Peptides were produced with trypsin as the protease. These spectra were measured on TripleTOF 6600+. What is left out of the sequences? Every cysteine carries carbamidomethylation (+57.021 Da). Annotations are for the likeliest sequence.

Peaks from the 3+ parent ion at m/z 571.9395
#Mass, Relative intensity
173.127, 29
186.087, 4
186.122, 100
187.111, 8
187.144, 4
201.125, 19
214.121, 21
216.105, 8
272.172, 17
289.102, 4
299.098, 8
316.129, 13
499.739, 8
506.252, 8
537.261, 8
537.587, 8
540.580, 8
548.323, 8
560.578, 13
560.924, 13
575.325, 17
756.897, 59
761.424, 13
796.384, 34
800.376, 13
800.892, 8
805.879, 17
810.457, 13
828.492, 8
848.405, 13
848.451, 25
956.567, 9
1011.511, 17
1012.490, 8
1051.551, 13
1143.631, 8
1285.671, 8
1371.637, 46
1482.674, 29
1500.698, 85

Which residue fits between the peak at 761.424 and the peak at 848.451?
Spacing 87.027 -> serine (S), residue mass 87.032.

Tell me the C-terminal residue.
K, that is, lysine.

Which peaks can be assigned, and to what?
y4 (575.325); y5 (761.424); y6 (848.451); y7 (1011.511); y7 2+ (506.252); y10 (1371.637); y11 (1500.698); y12 2+ (800.376); b2 (214.121); y11-H2O (1482.674); a2 (186.122)

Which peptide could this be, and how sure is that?
NVESSWYSWWNKK
Reliability: 0.99